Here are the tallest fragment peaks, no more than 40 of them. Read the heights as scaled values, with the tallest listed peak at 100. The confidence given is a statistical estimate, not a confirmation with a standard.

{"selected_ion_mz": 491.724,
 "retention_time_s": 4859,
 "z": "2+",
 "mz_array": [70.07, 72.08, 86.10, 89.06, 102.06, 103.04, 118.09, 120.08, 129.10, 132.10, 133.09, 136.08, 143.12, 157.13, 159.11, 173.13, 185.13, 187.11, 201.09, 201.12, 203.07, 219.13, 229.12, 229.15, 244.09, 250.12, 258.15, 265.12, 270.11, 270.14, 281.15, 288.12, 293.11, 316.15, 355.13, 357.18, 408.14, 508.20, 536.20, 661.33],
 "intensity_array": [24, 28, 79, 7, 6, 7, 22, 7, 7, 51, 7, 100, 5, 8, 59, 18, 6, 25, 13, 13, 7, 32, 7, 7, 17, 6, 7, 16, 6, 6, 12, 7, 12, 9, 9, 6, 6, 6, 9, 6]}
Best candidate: YEDGALDSL
P(correct): 0.99
Other candidates: nothing close
Modified residues: none | Chemical formula: C42H63N9O18 | Theoretical neutral mass: 981.4291 Da | Intensity explained: 57% | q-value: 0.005 | Protein match: Interleukin-1 receptor-associated kinase 1 (IRAK1, P51617) | Taxon: Homo sapiens | Order taken from the database: Y1-E2, G4-A5, L6-D7
Interpreted peaks:
- 86.10: Imm-L/I
- 102.06: Imm-E
- 132.10: y1
- 136.08: Imm-Y
- 157.13: internal AL-CO
- 185.13: internal AL
- 201.12: y2-H2O
- 203.07: internal DS
- 219.13: y2
- 229.12: internal LD
- 244.09: internal DGA
- 265.12: a2
- 293.11: b2
- 316.15: y3-H2O
- 357.18: internal DGAL
- 408.14: b3
- 508.20: a5
- 536.20: b5

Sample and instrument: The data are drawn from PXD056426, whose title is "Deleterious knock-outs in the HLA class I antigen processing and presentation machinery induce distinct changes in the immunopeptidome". Source species: Homo sapiens. Recorded for this sample: strain: HAP1; material: cultured cells; extract: HLA class I immunopeptides (W6/32 immunoprecipitation). Digestion enzyme: none used. Measured on Q Exactive HF (HCD).